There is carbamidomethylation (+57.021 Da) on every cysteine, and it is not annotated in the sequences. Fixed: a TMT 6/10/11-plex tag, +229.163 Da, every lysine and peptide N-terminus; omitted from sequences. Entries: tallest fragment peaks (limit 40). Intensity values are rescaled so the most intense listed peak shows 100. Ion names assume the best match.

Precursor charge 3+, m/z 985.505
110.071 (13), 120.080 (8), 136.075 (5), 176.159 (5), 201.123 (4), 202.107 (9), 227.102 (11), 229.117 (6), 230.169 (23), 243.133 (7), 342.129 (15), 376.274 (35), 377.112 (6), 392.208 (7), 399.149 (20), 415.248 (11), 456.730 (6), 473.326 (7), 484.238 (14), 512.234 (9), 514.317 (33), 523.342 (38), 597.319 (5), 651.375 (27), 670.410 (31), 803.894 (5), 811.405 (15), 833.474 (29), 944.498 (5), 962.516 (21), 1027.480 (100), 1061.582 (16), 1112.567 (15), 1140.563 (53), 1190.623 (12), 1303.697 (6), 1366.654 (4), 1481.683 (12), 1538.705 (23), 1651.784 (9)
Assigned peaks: 376.27 (y1), 523.34 (y2), 670.41 (y3), 833.47 (y4), 962.52 (y5), 1061.58 (y6), 1190.62 (y7), 1303.70 (y8), 415.25 (b2), 514.32 (b3), 651.38 (b4), 811.41 (b5), 456.73 (b6(2+)), 1027.48 (b7), 1140.56 (b8), 1366.65 (b10), 1481.68 (b11), 1538.71 (b12), 1651.78 (b13), 944.50 (y5-H2O), 1112.57 (a8), 201.12 (internal-DL-CO), 227.10 (internal-PE), 229.12 (internal-DL), 243.13 (internal-LE), 342.13 (internal-PED), 377.11 (internal-CTD), 399.15 (internal-PEDG), 512.23 (internal-PEDGL), 110.07 (imm H), 120.08 (imm F), 136.08 (imm Y), 230.17 (tag ion)
What it could be:
- NAVHCTDLPEDGLLEVEYFFK - very strong, 99%
Modified residues: only the fixed ones | Chemical formula: C129[13C]8H206N28[15N]2O40S | Monoisotopic mass: 2953.4937 Da | Intensity explained: 92% | Bond coverage: 18 of 20 | Organism: Nematostella vectensis | Order taken from the database: N1-A2, P9-E10

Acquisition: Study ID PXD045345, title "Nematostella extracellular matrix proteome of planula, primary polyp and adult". The sample was prepared from Nematostella vectensis. Experimental condition: material: decellularized mesoglea (extracellular matrix). Enzyme used for proteolysis: trypsin. Mass spectrometer used: Q Exactive.